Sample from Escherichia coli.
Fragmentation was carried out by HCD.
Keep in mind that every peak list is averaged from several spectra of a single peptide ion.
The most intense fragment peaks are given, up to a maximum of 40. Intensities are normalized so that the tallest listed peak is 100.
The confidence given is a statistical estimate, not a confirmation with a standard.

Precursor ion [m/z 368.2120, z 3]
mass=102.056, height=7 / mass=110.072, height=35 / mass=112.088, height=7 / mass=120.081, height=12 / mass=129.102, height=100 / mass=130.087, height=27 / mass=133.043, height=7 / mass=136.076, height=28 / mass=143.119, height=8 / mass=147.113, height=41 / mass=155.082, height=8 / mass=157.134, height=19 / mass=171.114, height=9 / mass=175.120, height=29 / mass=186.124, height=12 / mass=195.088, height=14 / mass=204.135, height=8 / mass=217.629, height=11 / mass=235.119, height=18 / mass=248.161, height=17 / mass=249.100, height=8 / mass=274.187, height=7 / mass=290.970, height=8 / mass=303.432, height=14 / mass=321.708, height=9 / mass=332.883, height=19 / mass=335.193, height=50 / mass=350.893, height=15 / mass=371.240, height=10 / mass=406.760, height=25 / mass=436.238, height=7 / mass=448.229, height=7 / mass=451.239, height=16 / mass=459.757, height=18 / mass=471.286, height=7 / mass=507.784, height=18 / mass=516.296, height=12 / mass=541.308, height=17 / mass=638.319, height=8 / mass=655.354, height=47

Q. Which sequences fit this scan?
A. ALRAENISTK
Estimated probability: 99%

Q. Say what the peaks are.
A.
102.056: E immonium
112.088: R-NH3 immonium
129.102: y1-H2O+
130.087: y1-NH3+
147.113: y1+
157.134: a2+
248.161: y2+
335.193: y3+
451.239: y8-NH3++
459.757: y8++
507.784: y9-NH3++
516.296: y9++
541.308: b5+
638.319: b6-NH3+
655.354: b6+

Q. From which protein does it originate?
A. Putative carbamoyltransferase YgeW (ygeW, Q46803), residues 47 to 56.